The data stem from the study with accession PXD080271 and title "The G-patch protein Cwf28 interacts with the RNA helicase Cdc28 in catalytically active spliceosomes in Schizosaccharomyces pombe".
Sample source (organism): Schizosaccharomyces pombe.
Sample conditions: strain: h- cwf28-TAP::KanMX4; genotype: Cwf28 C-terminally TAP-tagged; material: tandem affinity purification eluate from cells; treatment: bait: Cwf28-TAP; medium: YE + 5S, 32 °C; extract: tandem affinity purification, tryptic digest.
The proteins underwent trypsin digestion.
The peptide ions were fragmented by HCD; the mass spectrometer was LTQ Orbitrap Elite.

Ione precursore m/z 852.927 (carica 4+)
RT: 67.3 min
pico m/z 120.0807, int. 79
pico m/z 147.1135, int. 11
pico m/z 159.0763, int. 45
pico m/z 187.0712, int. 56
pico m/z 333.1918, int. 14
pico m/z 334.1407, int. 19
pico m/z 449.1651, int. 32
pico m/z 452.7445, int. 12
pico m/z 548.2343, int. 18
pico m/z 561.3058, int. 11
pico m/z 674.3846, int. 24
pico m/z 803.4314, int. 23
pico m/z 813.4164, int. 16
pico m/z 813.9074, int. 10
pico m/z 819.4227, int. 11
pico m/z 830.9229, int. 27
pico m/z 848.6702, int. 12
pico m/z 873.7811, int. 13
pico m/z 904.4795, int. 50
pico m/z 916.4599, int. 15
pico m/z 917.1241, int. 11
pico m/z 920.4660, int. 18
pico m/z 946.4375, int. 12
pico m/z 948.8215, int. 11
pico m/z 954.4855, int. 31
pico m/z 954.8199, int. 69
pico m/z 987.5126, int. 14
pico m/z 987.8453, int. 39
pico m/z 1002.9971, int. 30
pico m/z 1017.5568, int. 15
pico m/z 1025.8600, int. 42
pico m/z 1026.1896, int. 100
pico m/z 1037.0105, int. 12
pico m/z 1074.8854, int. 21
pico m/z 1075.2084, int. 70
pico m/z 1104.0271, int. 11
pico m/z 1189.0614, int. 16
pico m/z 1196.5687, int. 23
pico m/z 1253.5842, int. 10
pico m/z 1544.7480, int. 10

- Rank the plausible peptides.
  DAFDVNQRPTFLGM(+15.99)GAKPVDSELTELDIWK (confidence 0.98)

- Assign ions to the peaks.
  120.0807 (imm(F)); 147.1135 (y_1); 159.0763 (a_2); 187.0712 (b_2); 333.1918 (y_2); 334.1407 (b_3); 449.1651 (b_4); 452.7445 (y_7++); 548.2343 (b_5); 561.3058 (y_4); 674.3846 (y_5); 803.4314 (y_6); 848.6702 (prec-NH3++++); 873.7811 (y_23+++); 904.4795 (y_7); 916.4599 (y_24+++); 946.4375 (b_8); 954.4855 (y_25+++); 954.8199 (y_25+++ isotope); 987.5126 (y_26+++); 987.8453 (y_26+++ isotope); 1002.9971 (y_18++); 1017.5568 (y_8); 1025.8600 (y_27+++); 1026.1896 (b_28+++); 1074.8854 (y_28+++); 1196.5687 (b_22++); 1544.7480 (b_14-CH4SO)

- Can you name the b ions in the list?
  b2, b3, b4, b5, b8, b22 and b28.

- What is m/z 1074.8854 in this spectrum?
  m/z 1074.8854 = y_28+++; the last 28 residues (FDVNQRPTFLGMGAKPVDSELTELDIWK), charge 3+.